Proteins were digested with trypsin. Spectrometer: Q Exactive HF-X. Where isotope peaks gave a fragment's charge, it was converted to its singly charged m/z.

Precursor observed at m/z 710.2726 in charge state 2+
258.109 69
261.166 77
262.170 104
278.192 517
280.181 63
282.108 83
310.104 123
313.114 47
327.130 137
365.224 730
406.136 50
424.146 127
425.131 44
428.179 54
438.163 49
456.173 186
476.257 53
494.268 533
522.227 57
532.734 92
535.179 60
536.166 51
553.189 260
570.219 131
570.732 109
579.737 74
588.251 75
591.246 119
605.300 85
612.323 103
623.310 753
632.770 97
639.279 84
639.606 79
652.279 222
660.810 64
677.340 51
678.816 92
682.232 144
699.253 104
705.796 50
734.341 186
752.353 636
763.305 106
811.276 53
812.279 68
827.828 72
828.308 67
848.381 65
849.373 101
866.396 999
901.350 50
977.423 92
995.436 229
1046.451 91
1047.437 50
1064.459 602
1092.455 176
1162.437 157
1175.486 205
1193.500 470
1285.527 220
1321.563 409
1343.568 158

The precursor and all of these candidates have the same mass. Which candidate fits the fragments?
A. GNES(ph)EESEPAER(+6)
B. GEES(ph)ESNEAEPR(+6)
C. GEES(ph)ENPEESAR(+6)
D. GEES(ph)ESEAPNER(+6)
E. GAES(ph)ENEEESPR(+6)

E

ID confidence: almost certain
Fragment ions:
ion	m/z
y2	278.192
y3	365.224
y4	494.268
y5	623.310
y6	752.353
y7	866.396
y8	995.436
y9	1162.437
b3	258.109
y2-NH3	261.166
y4-H2O	476.257
y5-H2O	605.300
y6-H2O	734.341
y7-H2O	848.381
y7-NH3	849.373
y8-H2O	977.423
y9-H3PO4	1064.459
y9-H3PO4++	532.734
y10-H3PO4	1193.500
y11-H3PO4++	632.770
b4-H3PO4	327.130
b5-H3PO4	456.173
b6-H3PO4	570.219
b7-H3PO4	699.253
b8-H3PO4	828.308